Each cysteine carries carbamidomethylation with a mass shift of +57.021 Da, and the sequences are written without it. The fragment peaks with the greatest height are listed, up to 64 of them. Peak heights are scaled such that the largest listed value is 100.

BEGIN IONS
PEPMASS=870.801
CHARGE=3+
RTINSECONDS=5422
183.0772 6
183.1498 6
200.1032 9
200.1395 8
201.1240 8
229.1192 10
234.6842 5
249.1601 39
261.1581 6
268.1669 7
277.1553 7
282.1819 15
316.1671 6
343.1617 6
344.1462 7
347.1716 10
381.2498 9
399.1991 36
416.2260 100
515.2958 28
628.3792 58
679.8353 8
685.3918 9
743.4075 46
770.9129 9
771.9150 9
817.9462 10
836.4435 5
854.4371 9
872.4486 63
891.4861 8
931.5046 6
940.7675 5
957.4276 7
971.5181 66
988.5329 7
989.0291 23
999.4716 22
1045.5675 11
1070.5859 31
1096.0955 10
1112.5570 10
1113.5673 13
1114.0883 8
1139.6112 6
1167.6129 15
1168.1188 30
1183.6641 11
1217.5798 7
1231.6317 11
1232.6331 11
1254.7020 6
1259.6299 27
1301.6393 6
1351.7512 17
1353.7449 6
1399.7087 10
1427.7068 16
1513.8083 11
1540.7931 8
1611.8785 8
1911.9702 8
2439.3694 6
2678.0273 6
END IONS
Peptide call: LYGSTLNIDLFPALVVEDLVPGSR with a sodium ion in place of a proton (+21.982 Da) (unlocalised)
Match confidence: fairly confident, 90%
Protein match: Peroxidasin homolog (PXDN, Q92626)
What each peak is: [(416.23, "y4"), (515.30, "y5"), (628.38, "y6"), (743.41, "y7"), (872.45, "y8"), (971.52, "y9"), (1070.59, "y10"), (1183.66, "y11"), (1254.70, "y12"), (1351.75, "y13"), (1611.88, "y15"), (931.50, "y17²⁺"), (988.53, "y18²⁺"), (1167.61, "y22²⁺"), (277.16, "b2"), (999.47, "b9"), (1112.56, "b10"), (1259.63, "b11"), (1427.71, "b13"), (1540.79, "b14"), (399.20, "y4-NH3"), (200.10, "y4-NH3²⁺"), (854.44, "y8-H2O"), (316.17, "b3-H2O"), (249.16, "a2"), (1231.63, "a11"), (201.12, "int VE-CO"), (229.12, "int VE"), (261.16, "int LF"), (282.18, "int PAL"), (344.15, "int VED"), (381.25, "int PALV"), (1113.57, "b10 isotope"), (1168.12, "y22²⁺ isotope"), (1232.63, "a11 isotope")]

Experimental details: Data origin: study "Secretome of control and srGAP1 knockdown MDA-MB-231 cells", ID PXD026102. The origin of the sample is Homo sapiens. The digestion used trypsin. Acquired on Q Exactive HF.